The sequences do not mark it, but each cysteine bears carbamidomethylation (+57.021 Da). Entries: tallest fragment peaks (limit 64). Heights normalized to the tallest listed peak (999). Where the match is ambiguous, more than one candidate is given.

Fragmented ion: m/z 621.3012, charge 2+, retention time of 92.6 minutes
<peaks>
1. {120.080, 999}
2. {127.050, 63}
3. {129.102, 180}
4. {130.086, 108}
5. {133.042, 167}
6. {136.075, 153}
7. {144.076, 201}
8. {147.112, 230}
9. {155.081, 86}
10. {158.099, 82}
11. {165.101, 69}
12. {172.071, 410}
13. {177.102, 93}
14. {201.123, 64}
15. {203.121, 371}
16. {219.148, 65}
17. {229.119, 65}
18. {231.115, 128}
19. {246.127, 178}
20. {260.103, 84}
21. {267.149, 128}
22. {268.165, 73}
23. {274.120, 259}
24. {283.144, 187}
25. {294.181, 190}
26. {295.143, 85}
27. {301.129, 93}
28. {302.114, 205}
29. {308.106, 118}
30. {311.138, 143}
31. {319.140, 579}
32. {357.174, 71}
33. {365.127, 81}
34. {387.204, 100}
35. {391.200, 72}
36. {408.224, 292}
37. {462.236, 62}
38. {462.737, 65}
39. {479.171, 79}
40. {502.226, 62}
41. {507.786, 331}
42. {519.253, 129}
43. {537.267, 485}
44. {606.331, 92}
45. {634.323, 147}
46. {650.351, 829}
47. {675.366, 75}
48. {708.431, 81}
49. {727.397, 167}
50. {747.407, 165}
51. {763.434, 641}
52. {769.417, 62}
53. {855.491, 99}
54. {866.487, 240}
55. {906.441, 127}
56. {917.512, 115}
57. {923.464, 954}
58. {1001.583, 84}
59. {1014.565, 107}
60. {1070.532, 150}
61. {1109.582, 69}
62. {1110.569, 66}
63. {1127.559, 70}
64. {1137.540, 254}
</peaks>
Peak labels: 147.112 y1, 294.181 y2, 408.224 y3, 537.267 y4, 650.351 y5, 763.434 y6, 923.464 y7, 462.236 y7^2, 1070.532 y8, 1127.559 y9, 172.071 b2, 319.140 b3, 479.171 b4, 129.102 y1-H2O, 130.086 y1-NH3, 391.200 y3-NH3, 519.253 y4-H2O, 906.441 y7-NH3, 301.129 b3-H2O, 302.114 b3-NH3, 144.076 a2, 246.127 CI-CO internal, 274.120 CI internal, 308.106 FC internal, 357.174 IEN internal, 365.127 GFC internal, 387.204 CII internal, 120.080 Imm-F, 133.042 Imm-C(cam), 462.737 y7^2 13C
ID: NGFCIIENFK [0.99]
Modifications: only the fixed ones
Formula: C56H84N14O16S
Calculated monoisotopic mass: 1240.5910 Da
Explained intensity: 66%
Source protein: Retinaldehyde-binding protein 1 (RLBP1, P12271)
Organism: Homo sapiens
Cleavage: one end was not made by the enzyme
Stretches of unproven order: none

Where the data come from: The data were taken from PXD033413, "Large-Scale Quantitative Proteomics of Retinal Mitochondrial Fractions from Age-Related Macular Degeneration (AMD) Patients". organism=Homo sapiens. Conditions of this sample: material: retinal pigment epithelium, organelle-enriched fraction; clinical group: early AMD (Minnesota Grading System stage 2). Protein cleavage by trypsin. The instrument was Orbitrap Fusion Lumos.